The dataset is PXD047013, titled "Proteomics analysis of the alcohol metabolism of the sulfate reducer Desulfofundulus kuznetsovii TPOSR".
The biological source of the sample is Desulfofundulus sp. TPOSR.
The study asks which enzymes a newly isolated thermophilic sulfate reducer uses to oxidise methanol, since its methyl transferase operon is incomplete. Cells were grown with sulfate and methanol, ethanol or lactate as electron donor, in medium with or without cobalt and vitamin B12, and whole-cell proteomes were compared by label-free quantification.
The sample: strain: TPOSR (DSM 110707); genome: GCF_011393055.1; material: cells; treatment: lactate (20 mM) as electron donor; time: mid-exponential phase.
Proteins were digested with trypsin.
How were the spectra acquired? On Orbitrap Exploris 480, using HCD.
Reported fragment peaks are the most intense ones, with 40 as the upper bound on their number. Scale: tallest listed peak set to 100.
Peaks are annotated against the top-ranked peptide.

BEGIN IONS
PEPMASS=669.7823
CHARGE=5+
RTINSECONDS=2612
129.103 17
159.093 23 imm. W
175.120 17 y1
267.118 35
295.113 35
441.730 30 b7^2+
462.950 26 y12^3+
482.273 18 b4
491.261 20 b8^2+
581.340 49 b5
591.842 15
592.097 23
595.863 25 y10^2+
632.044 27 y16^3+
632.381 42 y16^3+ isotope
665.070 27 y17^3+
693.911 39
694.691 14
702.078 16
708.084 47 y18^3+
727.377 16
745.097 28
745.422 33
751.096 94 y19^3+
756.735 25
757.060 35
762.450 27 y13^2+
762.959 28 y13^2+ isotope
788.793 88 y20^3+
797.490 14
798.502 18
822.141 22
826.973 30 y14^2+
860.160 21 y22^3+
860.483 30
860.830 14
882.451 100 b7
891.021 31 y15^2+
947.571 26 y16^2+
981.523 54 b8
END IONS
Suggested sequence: VRPEVWDVLEEVIKEHPVLLNRAPTLHR, 0.99
Modified residues: none
Theoretical neutral mass: 3343.8517 Da
Precursor error: +7.0 ppm
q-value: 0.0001
Protein: DNA-directed RNA polymerase subunit beta' (rpoC, A0A1M6LZ86)
Position in protein: 393-420
Measured neutral mass: 3343.875 Da
Stretches of unproven order: V1-E4, P17-V18, L19-H27